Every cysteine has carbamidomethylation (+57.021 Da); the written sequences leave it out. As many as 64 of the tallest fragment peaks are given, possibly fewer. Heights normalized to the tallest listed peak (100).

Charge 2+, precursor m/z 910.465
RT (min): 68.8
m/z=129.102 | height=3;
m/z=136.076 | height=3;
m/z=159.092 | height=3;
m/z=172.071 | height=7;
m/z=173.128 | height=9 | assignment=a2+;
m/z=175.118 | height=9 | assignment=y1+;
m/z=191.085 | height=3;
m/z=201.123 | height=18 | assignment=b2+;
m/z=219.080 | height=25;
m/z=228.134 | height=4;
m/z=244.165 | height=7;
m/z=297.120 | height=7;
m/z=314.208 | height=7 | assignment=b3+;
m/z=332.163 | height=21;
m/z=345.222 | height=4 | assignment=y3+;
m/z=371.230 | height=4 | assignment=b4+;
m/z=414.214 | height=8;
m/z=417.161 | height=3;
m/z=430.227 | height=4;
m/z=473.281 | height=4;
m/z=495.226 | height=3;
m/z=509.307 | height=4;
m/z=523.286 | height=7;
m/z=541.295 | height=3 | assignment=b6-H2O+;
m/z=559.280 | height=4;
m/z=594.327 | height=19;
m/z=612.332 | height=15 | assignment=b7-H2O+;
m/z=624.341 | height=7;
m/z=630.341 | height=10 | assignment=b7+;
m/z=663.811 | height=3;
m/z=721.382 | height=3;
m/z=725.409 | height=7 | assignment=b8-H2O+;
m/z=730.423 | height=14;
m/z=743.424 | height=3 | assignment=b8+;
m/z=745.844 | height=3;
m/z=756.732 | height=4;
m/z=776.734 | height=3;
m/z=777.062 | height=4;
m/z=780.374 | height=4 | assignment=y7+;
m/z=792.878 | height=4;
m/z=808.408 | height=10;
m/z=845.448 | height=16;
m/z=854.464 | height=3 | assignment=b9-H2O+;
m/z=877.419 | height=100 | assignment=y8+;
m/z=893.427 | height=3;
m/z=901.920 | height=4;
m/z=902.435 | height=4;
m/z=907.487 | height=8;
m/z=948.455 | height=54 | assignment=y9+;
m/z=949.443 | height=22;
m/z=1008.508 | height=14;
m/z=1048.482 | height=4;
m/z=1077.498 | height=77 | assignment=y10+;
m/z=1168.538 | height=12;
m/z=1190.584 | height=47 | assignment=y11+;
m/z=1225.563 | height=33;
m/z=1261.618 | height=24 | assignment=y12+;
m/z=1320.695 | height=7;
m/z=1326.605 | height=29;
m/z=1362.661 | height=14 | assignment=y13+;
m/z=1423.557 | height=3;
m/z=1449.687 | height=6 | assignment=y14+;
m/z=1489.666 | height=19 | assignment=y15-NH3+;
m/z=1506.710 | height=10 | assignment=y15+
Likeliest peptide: SLLGSTAIEAPSSTCVAR - 99%
Modified residues: only the fixed ones; Theoretical neutral mass: 1818.9146 Da; Share of listed intensity explained: 56%; Backbone bonds with an ion: 12 of 17; Source protein: Holliday junction recognition protein (HJURP, Q8NCD3); Location: 649-666; Order taken from the database: S1-L2, S12-C15, V16-A17
Probable second peptide in the scan: SMIYTGCYDGSIQAVR [z=2] - b2+ 219.080 | b3+ 332.163 | y4+ 473.281 | b4+ 495.226 | y7+ 730.423 | y8+ 845.448 | y9+ 1008.508 | y10+ 1168.538 | y11+ 1225.563 | y12+ 1326.605

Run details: The sample analysed here came from Homo sapiens. The peptides result from digestion with trypsin. Fragmentation technique: HCD.